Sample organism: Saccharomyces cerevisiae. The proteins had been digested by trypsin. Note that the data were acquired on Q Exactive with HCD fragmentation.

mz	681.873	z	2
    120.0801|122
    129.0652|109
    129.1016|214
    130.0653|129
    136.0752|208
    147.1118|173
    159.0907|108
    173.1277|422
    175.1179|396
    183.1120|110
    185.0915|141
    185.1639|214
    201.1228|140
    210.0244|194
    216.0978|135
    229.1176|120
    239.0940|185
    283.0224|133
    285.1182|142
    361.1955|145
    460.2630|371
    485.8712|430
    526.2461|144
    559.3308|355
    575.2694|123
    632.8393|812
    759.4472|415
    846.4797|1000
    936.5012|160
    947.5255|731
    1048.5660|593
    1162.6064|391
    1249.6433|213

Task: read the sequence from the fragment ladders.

The precursor sits at m/z 681.873 with charge 2+, so the neutral mass is 1361.731 Da.

y series, reading in from the C-terminus, initial value water plus a proton (19.018):
y1 175.1179: +156.1001 = R
y2 361.1955: +186.0776 = W
y3 460.2630: +99.0675 = V
y4 559.3308: +99.0678 = V
y6 759.4472: +200.1164 = perhaps L/I + S, or T + V (order unknown)
y7 846.4797: +87.0325 = S
y8 947.5255: +101.0458 = T
y9 1048.5660: +101.0405 = T
y10 1162.6064: +114.0404 = N
y11 1249.6433: +87.0369 = S
What remains between the final y ion and the whole peptide (MH+)? 113.10 = L/I

Putting the steps together: LSNTTS[200.1164]VVWR. This is not a full sequence. Each L may be isoleucine.

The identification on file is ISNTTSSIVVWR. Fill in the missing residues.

SI accounts for the 200.1164 gap (calc. 200.116).
Peptide mass: 1361.730 Da (calculated).

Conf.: 0.99
Peak assignments:
846.4797 → y7
947.5255 → y8
1048.5660 → y9
173.1277 → a2
759.4472 → y6
175.1179 → y1
1162.6064 → y10
460.2630 → y3
559.3308 → y4
1249.6433 → y11
361.1955 → y2
201.1228 → b2
216.0978 → NT internal
183.1120 → b2-H2O
159.0907 → imm. W